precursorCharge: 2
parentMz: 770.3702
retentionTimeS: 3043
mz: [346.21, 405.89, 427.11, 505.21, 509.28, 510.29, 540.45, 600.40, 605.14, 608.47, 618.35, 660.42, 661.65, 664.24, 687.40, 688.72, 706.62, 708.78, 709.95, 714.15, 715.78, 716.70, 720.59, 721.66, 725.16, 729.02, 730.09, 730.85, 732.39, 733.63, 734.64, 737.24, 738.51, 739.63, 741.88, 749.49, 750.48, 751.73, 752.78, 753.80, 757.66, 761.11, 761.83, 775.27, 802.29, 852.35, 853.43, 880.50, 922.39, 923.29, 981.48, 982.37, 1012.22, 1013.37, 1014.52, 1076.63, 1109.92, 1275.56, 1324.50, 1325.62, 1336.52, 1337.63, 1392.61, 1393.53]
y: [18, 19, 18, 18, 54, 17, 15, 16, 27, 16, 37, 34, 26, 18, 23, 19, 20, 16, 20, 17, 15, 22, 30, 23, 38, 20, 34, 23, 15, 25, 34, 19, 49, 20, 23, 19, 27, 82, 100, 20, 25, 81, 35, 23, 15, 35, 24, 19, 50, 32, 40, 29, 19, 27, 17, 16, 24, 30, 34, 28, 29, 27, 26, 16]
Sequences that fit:
1. VIM(diox)ELFDNDQVGK | high, 90%
Mods: dioxidation on M3
Elemental formula: C66H106N16O24S
Theoretical neutral mass: 1538.7287 Da
Precursor mass error: -1.8 ppm
Bonds covered: 6 of 12
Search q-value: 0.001
Species: Homo sapiens
Observed mass: 1538.726 Da
Labelled peaks:
505.21 b4
600.40 b5-H2O
618.35 b5
660.42 y6
664.24 y11^2
761.11 p-H2O^2
775.27 y7
880.50 b7
922.39 y8
923.29 y8 iso1
1336.52 b11
1337.63 b11 iso1

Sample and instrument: Cleavage enzyme: trypsin. The spectra come from Orbitrap Fusion Lumos, and fragmentation was by CID. Fragments were measured at unit resolution, so match them within 0.5 m/z.